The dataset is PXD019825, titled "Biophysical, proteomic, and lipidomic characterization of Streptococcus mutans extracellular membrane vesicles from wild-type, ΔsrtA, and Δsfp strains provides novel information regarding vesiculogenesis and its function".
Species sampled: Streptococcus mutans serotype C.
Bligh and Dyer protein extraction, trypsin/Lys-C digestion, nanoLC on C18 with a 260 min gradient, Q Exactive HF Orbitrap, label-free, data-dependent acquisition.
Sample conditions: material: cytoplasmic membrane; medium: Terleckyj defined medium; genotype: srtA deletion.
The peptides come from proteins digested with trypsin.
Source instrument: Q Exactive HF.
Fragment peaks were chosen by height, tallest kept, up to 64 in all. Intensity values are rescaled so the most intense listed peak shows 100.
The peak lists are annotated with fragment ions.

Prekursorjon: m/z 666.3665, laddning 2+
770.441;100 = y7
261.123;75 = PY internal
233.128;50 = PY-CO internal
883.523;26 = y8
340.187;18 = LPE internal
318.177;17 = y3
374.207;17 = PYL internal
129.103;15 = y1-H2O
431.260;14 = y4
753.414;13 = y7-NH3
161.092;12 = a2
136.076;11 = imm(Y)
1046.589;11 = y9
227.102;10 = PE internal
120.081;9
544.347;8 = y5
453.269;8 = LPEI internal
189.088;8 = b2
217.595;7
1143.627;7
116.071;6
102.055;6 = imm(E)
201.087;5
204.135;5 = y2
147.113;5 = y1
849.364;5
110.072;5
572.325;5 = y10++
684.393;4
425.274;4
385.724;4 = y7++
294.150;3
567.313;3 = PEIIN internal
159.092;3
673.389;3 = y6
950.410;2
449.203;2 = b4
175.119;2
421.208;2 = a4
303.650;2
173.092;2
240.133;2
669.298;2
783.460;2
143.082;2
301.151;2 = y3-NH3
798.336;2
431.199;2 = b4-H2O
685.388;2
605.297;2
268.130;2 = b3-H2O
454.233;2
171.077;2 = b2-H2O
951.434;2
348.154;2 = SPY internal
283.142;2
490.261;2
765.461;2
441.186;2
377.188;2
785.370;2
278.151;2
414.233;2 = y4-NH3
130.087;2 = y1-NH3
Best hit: TSPYLPEIINGK
Confidence: very high
Calculated monoisotopic mass: 1330.7133 Da
Mass error: +3.9 ppm
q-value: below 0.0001
Source protein: Dipeptidase PepV (pepV, A0AAX1K3M4)
Position in protein: 99-110
Residues the ladder does not order: T1-S2